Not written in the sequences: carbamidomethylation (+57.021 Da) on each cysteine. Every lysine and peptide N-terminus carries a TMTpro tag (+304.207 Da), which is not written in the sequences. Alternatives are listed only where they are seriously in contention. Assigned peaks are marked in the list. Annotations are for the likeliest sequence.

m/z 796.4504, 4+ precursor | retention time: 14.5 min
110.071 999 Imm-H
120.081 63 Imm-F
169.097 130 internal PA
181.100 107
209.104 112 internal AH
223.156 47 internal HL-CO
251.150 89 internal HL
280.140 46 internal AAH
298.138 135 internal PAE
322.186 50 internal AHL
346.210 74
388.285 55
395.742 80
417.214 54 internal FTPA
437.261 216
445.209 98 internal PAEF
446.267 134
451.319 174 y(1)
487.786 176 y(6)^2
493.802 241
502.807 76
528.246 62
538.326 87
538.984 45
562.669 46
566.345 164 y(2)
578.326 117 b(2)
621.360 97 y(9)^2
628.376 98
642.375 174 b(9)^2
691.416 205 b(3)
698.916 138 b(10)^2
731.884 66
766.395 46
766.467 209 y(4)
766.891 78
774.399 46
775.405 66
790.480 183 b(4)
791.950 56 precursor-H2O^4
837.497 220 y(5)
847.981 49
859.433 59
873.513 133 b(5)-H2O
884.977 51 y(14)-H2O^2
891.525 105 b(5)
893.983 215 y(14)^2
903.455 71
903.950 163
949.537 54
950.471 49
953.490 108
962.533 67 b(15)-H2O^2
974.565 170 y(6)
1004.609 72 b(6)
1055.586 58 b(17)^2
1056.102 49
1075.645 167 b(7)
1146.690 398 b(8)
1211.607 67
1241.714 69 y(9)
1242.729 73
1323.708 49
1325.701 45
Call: CLLVTLAAHLPAEFTPAVHASLDK
Confidence: confident
Modified residues: only the fixed ones
Elemental formula: C133[13C]14H238N32[15N]4O39S
Error: -2.9 ppm
Cleavages seen: 16 of 23
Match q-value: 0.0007
Taxon: Homo sapiens
Peptide ends: one end was not made by the enzyme
Order not shown by the fragments: C1-L2, P11-T15, P16-A17, S21-L22

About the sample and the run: Sample from Homo sapiens. Digestion: trypsin. Measured on Orbitrap Astral (HCD).